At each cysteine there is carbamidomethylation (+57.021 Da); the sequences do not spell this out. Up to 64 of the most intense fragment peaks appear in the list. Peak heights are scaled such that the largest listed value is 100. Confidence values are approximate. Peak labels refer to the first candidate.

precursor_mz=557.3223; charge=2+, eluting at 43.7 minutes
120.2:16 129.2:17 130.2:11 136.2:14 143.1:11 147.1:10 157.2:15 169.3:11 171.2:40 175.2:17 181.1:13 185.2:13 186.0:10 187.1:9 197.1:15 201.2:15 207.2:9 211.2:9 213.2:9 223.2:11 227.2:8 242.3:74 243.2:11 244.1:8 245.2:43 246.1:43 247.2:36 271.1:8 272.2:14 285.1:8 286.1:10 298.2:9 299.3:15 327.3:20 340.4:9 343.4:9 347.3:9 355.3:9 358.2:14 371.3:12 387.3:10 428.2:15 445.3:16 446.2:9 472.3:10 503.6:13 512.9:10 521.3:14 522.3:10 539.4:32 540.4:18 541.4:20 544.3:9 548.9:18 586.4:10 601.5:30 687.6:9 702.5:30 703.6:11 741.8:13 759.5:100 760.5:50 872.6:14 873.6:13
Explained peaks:
mz,ion
143.1,a2
157.2,y1-18
171.2,b2
175.2,y1
242.3,b3
246.1,y2
327.3,a4
355.3,b4
445.3,y4
544.3,y5
601.5,y6
702.5,y7
703.6,y7 M+1
759.5,y8
760.5,y8 M+1
872.6,y9
Shortlist:
1. LGALGTGVAQAR (99%)
PTMs: none; Elemental formula: C47H84N16O15; Share of listed intensity explained: 43%; Bonds covered: 9 of 11; Protein match: V-type ATP synthase, K subunit (DR_0696, Q9RWH2); Position in protein: 49-60; Taxon: Deinococcus radiodurans; Neutral mass: 1112.630 Da; Specificity: one end was not made by the enzyme

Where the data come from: The proteins were cleaved with trypsin. Precursor fragmentation: HCD. Fragment m/z values are accurate only to about 0.5.